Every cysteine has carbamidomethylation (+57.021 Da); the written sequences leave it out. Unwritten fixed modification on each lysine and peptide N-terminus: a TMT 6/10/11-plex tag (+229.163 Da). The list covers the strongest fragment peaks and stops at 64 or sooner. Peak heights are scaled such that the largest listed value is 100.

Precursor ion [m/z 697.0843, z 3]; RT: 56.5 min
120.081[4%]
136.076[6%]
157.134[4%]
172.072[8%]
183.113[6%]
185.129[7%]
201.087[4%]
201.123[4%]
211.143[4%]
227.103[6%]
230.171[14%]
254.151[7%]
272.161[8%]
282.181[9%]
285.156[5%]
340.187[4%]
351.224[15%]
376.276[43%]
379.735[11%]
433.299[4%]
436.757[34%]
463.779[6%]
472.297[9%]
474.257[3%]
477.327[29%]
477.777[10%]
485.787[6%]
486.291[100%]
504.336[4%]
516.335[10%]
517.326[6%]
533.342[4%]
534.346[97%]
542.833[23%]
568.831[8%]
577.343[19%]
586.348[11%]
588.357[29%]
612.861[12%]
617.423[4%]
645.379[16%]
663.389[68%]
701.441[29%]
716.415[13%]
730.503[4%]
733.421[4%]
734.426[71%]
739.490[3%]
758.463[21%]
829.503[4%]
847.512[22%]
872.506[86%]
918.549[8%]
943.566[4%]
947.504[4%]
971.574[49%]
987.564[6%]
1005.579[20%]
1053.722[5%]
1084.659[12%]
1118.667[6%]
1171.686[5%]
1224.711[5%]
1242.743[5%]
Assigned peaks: y1 +K 376.276 | y2 +T 477.327 | y3 +G 534.346 | y4 +E 663.389 | y5 +A 734.426 | y6 +L 847.512 | y7 +A 918.549 | y8 +S 1005.579 | y9 +I 1118.667 | b4 588.357 | b5 +L 701.441 | b6 +G 758.463 | b7 +N 872.506 | b8 +V 971.574 | b9 +I 1084.659 | b10 +S 1171.686 | y3-H2O 516.335 | y4-H2O 645.379 | y5-H2O 716.415 | y6-H2O 829.503 | y8-H2O 987.564 | b11-H2O 1224.711 | int(AL-CO) 157.134 | int(GN) 172.072 | int(LS-H2O) 183.113 | int(AL) 185.129 | int(AE) 201.087 | int(LS) 201.123 | int(LSA-H2O) 254.151 | int(LSA) 272.161 | int(LGN) 285.156 | whole tag 230.171
Possible peptides:
* SLSALGNVISALAEGTK (almost certain, 99%)
Calculated monoisotopic mass: 2088.2196 Da
Error: +5.5 ppm
Order taken from the database: S1-A4

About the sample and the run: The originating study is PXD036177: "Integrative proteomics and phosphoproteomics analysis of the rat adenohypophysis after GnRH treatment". The sample is from Rattus norvegicus. Sample details: material: adenohypophysis; multiplexed conditions: negative control and GnRH (gonadorelin) treated. Proteolytic enzyme: trypsin. Mass spectrometer Q Exactive HF, fragmentation HCD.